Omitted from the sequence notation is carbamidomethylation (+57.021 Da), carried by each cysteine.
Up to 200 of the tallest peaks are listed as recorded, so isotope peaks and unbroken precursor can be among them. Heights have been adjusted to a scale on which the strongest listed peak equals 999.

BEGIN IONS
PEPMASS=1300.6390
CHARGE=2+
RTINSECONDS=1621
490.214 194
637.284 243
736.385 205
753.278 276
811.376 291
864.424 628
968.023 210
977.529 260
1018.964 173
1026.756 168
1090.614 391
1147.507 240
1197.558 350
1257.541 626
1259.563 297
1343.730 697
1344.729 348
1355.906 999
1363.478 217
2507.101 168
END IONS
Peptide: TQTFSTYADNQPGVLIQVFEGER [60%]
Assigned peaks: 1343.730 y12; 864.424 y7; 1257.541 b11; 1344.729 y12 isotope; 811.376 b7-H2O; 637.284 y5; 736.385 y13(2+)

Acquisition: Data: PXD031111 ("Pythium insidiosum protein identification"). Biological source: Pythium sp. PV So7. Experimental condition: strain: Pi-S; material: cell-free culture filtrate; medium: Sabouraud dextrose broth; time: 7 days; treatment: 25 °C (ambient temperature). Digestion of the proteins employed trypsin. Recorded on Bruker Daltonics micrOTOF series.